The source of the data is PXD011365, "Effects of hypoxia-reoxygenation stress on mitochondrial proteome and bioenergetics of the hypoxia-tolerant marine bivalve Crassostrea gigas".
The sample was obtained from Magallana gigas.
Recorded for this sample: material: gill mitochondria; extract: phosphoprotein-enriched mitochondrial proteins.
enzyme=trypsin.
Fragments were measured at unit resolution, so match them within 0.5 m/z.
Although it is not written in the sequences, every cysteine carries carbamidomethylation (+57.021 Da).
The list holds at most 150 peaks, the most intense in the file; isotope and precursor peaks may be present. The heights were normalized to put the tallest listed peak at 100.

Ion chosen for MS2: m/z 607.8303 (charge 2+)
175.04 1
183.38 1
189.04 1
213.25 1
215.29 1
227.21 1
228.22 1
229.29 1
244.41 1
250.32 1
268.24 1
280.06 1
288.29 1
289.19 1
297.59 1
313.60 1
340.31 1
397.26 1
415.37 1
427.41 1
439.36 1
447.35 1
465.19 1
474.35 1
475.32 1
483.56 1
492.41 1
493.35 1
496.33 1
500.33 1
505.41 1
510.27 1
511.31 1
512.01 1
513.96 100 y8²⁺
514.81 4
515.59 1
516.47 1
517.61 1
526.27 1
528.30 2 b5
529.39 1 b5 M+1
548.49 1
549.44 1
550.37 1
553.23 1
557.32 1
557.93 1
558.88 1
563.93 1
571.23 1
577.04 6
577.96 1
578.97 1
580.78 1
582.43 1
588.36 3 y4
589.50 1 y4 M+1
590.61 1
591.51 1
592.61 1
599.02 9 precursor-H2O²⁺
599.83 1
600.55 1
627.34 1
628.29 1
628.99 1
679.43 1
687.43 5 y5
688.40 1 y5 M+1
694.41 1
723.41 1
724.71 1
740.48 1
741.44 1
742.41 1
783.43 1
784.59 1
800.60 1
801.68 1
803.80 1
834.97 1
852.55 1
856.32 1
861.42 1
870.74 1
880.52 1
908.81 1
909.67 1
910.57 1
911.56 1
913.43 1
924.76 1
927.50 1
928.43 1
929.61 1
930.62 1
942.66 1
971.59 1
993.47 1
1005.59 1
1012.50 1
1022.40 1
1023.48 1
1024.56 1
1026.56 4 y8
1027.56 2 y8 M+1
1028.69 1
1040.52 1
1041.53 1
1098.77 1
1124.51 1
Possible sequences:
1) TSPEIVNWLR - 0.90
Modified residues: none
Precursor mass error: +0.4 ppm
Backbone bonds with an ion: 3 of 9
Observed mass: 1213.646 Da